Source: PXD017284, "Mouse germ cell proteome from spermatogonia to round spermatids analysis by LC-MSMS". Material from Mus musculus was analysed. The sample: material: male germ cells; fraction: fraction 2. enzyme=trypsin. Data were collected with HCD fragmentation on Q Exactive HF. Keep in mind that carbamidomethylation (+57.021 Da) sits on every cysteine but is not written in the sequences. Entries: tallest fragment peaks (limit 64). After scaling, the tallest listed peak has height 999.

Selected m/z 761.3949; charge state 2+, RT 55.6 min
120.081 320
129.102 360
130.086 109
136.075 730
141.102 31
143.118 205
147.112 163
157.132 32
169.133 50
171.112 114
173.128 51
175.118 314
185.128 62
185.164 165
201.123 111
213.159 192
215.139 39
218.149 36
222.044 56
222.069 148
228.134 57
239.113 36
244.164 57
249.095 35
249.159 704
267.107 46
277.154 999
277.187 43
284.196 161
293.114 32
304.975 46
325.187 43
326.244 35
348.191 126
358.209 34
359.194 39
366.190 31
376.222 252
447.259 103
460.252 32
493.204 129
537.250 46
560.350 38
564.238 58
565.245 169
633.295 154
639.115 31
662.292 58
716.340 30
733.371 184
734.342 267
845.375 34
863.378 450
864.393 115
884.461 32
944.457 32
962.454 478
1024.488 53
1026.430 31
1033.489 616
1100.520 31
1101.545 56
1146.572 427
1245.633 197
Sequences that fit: {"YLVLAVETSQNER": "99%"}
Modified residues: none; Formula: C66H108N18O23; Theoretical neutral mass: 1520.7835 Da; Precursor mass error: -5.4 ppm; Bond coverage: 8 of 12; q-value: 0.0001; From protein: DNA replication ATP-dependent helicase/nuclease DNA2 (Dna2, Q6ZQJ5); Organism: Mus musculus; Neutral mass: 1520.775 Da; Residues whose order the peaks leave open: Y1-L2, S9-E12
Fragment ions: 175.118 is y1; 633.295 is y5; 734.342 is y6; 863.378 is y7; 962.454 is y8; 1033.489 is y9; 1146.572 is y10; 1245.633 is y11; 277.154 is b2; 376.222 is b3; 560.350 is b5; 845.375 is y7-18; 358.209 is b3-18; 249.159 is a2; 143.118 is internal AV-28; 157.132 is internal LA-28; 171.112 is internal AV; 185.128 is internal LA; 185.164 is internal LV-28; 213.159 is internal LV; 284.196 is internal VLA; 326.244 is internal LVL; 136.075 is imm Y